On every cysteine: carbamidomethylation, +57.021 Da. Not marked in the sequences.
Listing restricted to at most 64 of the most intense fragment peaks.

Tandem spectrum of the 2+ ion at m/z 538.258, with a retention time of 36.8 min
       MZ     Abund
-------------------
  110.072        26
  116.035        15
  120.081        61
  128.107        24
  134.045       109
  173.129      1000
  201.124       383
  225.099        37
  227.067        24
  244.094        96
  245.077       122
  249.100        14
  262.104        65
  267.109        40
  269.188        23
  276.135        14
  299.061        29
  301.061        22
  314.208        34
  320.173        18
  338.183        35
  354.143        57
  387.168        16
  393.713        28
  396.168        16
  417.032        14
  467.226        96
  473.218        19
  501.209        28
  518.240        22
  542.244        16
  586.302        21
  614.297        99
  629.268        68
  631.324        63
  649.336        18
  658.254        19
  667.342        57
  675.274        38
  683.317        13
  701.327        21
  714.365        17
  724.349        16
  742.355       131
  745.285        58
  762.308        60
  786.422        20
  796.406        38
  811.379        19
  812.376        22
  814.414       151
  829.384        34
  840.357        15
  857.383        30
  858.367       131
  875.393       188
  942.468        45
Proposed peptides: {"SLLSHEFQD": "99%"}
Mods: none | Calculated mass: 1074.4982 Da | Source protein: Carboxypeptidase D (CPD, O75976) | Organism: Homo sapiens | Measured neutral mass: 1074.501 Da
Ions assigned: 110.072 = imm H | 116.035 = y1-H2O | 120.081 = imm F | 134.045 = y1 | 173.129 = a2 | 201.124 = b2 | 225.099 = internal SH | 244.094 = y2-H2O | 245.077 = y2-NH3 | 249.100 = internal HE-H2O | 262.104 = y2 | 267.109 = internal HE | 276.135 = internal FQ | 314.208 = b3 | 320.173 = internal LSH-H2O | 338.183 = internal LSH | 354.143 = internal SHE | 467.226 = internal LSHE | 501.209 = internal SHEF | 649.336 = b6-H2O | 658.254 = y5-NH3 | 667.342 = b6 | 675.274 = y5 | 745.285 = y6-NH3 | 762.308 = y6 | 796.406 = b7-H2O | 814.414 = b7 | 857.383 = y7-H2O | 858.367 = y7-NH3 | 875.393 = y7 | 942.468 = b8

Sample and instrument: The biological material was derived from Homo sapiens. The data were collected using HCD fragmentation.